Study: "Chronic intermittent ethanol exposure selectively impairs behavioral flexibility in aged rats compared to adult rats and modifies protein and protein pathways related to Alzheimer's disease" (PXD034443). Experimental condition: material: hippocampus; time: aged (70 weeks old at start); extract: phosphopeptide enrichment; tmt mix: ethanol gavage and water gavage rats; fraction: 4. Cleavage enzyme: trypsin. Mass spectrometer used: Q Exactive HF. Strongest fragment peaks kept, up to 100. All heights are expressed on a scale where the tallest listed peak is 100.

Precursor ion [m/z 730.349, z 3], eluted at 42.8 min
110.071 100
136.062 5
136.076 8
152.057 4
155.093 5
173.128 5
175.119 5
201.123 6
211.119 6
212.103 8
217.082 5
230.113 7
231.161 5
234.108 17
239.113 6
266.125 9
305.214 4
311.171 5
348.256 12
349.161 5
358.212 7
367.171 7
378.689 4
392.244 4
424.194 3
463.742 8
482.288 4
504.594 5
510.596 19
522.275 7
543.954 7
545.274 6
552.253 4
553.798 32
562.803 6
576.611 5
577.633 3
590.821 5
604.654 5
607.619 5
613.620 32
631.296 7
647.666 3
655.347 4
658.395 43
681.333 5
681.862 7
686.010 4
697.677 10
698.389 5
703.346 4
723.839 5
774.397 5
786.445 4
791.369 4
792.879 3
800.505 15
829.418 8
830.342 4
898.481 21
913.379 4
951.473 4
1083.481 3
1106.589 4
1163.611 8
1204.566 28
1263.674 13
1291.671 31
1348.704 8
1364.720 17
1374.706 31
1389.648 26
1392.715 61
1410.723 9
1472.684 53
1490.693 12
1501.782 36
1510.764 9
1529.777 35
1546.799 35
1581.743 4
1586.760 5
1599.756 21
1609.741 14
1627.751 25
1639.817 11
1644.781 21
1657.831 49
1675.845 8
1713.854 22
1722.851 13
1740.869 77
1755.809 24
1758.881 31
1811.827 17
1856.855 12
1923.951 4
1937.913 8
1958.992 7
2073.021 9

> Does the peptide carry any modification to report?
Affirmative: a TMTpro tag on the N-terminus and phosphorylation on S3.

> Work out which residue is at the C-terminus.
N, that is, asparagine.

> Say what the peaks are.
y2 (234.108) | b1^2 (231.161) | b3^2 (378.689) | b5^2 (463.742) | b6^2 (545.274) | b7 (1204.566) | b8^2 (631.296) | b9 (1389.648) | b10 (1490.693) | b11 (1627.751) | b12 (1755.809) | b13 (1856.855) | y2-NH3 (217.082) | y6-H2O (681.333) | b3-H3PO4 (658.395) | b4-H3PO4^2 (358.212) | b7-H3PO4 (1106.589) | b7-H3PO4^2 (553.798) | b8-H3PO4 (1163.611) | b9-H3PO4 (1291.671) | b10-H3PO4 (1392.715) | b10-H2O (1472.684) | b11-H3PO4 (1529.777) | b11-H2O (1609.741) | b12-H3PO4 (1657.831) | b12-H3PO4^2 (829.418) | b13-H3PO4 (1758.881) | b14-H2O (1937.913) | b15-H3PO4 (1958.992) | a11 (1599.756) | internal-TV-CO (173.128) | internal-TV (201.123) | internal-TH-CO (211.119) | internal-QT-H2O (212.103) | internal-QT (230.113) | internal-TH (239.113) | internal-HQ (266.125) | internal-QTH-H2O (349.161) | internal-QTH (367.171) | internal-GQTH (424.194) | immonium H (110.071) | immonium Y (136.076) | cleaved tag (305.214)

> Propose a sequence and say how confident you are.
{"[TMTpro]-RQS[Phospho]GLYDGQTHQTVTN": "99%"}

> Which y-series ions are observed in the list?
y2.

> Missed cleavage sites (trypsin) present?
The sequence shows 1: after R1.

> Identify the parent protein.
Formin-binding protein 1 (Fnbp1, Q8R511), residues 494 to 509.

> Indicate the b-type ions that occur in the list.
b1, b3, b5, b6, b7, b8, b9, b10, b11, b12 and b13.